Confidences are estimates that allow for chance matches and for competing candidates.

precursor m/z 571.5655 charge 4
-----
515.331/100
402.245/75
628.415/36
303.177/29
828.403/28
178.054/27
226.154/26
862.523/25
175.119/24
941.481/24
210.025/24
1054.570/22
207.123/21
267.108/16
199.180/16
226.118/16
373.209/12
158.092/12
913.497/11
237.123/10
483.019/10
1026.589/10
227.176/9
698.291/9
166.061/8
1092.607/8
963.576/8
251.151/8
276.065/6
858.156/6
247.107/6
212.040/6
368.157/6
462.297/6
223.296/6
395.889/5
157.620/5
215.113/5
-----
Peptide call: C[+57.0215]DVRPISILHETPHLLVAGR
ID confidence: almost certain, 99%
Modifications: carbamidomethylation on C1
Calculated monoisotopic mass: 2282.2318 Da
Mass error: +0.5 ppm
Cleavages seen: 12 of 19
Protein: Metallo-beta-lactamase family protein-like protein (LtaPh_2308000, A0A640KI35)
Species: Leishmania tarentolae
Residues the ladder does not order: C1-D2, V3-S7, P13-H14, A18-G19
Ion assignments: 158.092 y1-NH3, 175.119 y1, 199.180 int IL-CO, 215.113 y2-NH3, 227.176 int IL, 251.151 int LH, 267.108 int HE, 276.065 b2, 303.177 y3, 368.157 int HET, 402.245 y4, 515.331 y5, 628.415 y6, 828.403 b7, 862.523 y8, 913.497 a8, 941.481 b8, 963.576 y9, 1054.570 b9, 1092.607 y10

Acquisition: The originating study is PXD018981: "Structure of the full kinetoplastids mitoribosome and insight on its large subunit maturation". Species in the dataset: Leishmania tarentolae and Trypanosoma cruzi cruzi. Proteins precipitated in cold ammonium acetate/methanol, digested with trypsin, analysed by nanoLC-MS/MS on a Q Exactive Plus with EASY-nanoLC 1000, label-free. The peptides result from digestion with trypsin. MS/MS fragmentation: HCD.